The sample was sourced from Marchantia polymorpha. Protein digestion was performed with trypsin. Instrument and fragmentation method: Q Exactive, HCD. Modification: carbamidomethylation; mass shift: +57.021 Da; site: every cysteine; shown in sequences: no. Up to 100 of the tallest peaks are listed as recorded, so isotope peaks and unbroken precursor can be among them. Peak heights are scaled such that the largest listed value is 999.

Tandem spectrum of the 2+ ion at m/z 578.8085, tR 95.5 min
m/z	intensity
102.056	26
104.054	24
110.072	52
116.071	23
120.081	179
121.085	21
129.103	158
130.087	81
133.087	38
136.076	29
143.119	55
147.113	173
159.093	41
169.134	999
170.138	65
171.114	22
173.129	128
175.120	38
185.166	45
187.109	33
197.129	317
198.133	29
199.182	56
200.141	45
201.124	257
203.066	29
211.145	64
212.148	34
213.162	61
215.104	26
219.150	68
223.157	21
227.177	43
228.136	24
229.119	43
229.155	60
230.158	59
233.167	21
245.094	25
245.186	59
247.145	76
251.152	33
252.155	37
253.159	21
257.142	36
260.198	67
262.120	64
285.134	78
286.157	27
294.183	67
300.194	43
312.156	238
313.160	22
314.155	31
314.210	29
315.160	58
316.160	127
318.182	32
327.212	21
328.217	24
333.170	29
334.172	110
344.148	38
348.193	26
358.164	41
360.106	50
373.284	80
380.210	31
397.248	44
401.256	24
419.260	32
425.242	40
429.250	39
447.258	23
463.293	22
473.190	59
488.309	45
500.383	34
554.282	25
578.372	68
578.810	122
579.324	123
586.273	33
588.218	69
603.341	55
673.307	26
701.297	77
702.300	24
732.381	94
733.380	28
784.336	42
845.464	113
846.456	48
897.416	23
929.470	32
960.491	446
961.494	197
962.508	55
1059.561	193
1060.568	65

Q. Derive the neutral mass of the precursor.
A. Evaluating 2 × (m/z − 1.00728) gives 1155.602 Da.

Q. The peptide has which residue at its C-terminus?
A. Lysine (K).

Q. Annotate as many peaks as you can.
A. 147.113: y1, 260.198: y2, 373.284: y3, 488.309: y4, 603.341: y5, 732.381: y6, 845.464: y7, 960.491: y8, 1059.561: y9, 197.129: b2, 312.156: b3, 425.242: b4, 554.282: b5, 784.336: b7, 897.416: b8, 129.103: y1-H2O, 130.087: y1-NH3, 169.134: a2, 397.248: a4, 578.810: parent++, 187.109: int. VD-CO, 199.182: int. LL-CO, 201.124: int. DI-CO, 215.104: int. VD, 227.177: int. LL, 229.119: int. DI, 344.148: int. DDL, 358.164: int. DIE, 360.106: int. EDD, 473.190: int. DIED, 102.056: imm E, 170.138: a2 M+1, 198.133: b2 M+1, 313.160: b3 M+1, 733.380: y6 M+1, 961.494: y8 M+1, 1060.568: y9 M+1

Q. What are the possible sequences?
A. PVDIEDDLLK
Est. probability: 0.99